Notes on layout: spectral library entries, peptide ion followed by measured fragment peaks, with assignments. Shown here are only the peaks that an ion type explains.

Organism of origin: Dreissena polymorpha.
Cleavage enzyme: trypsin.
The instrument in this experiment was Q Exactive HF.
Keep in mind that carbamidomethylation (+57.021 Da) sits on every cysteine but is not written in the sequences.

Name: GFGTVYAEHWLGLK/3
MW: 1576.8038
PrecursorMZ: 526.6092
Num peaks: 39
110.071 86 H immonium
120.081 999 F immonium
129.102 153 y_1-H2O
130.086 102 y_1-NH3
131.081 31 internal GT-CO
136.076 184 Y immonium
141.066 15 internal GT-H2O
147.113 138 y_1
159.076 49 internal GT
159.091 32 W immonium
173.128 90 internal TV-CO
177.102 808 a_2
201.123 60 internal TV
205.097 127 b_2
207.112 39 internal YA-CO
235.107 44 internal YA
235.144 42 internal VY-CO
240.134 168 internal GTV-H2O
258.144 29 internal GTV
260.196 51 y_2
262.119 26 b_3
263.137 15 internal VY
267.107 19 internal EH
317.219 79 y_3
324.144 36 internal HW
338.145 36 internal AEH
377.224 40 y_6++
430.300 65 y_4
453.188 31 internal EHW
477.262 35 y_8++
501.208 17 internal YAEH
524.225 17 internal AEHW
558.795 85 y_9++
566.272 11 internal EHWL
616.385 104 y_5
753.442 78 y_6
882.490 61 y_7
953.518 142 y_8
1116.584 137 y_9
Match confidence: near certain